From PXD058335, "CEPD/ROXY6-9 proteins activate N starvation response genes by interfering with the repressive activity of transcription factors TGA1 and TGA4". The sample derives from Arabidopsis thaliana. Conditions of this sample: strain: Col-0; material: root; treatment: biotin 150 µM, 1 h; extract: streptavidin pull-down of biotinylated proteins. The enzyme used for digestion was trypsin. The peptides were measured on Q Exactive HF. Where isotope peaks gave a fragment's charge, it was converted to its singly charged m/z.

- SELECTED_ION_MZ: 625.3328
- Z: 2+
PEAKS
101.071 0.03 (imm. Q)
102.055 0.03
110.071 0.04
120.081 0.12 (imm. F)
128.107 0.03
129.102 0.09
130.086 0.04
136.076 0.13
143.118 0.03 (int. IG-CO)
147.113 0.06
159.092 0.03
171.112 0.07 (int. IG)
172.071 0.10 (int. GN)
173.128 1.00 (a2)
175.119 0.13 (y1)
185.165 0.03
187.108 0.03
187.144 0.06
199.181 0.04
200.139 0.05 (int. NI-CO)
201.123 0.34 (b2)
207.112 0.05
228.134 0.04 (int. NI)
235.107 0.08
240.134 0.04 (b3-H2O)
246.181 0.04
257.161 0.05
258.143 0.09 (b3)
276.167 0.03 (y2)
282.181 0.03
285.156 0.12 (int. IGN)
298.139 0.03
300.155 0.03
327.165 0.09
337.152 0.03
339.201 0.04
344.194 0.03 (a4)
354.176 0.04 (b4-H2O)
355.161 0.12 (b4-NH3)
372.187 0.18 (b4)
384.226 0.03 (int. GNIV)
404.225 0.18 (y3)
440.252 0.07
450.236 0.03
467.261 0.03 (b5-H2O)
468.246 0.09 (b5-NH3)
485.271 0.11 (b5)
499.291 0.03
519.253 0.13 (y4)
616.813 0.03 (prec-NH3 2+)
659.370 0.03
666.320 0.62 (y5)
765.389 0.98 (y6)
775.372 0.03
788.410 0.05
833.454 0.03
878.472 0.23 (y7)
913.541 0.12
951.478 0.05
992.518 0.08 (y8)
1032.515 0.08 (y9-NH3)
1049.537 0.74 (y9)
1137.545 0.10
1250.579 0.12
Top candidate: SIGNIVFDQTR (firm, 99%)
Mods: none; Elemental formula: C54H88N16O18; Monoisotopic mass: 1248.6463 Da; Explained intensity: 78%; Backbone bonds with an ion: 9 of 10; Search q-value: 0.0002; Measured neutral mass: 1248.651 Da; Order taken from the database: S1-I2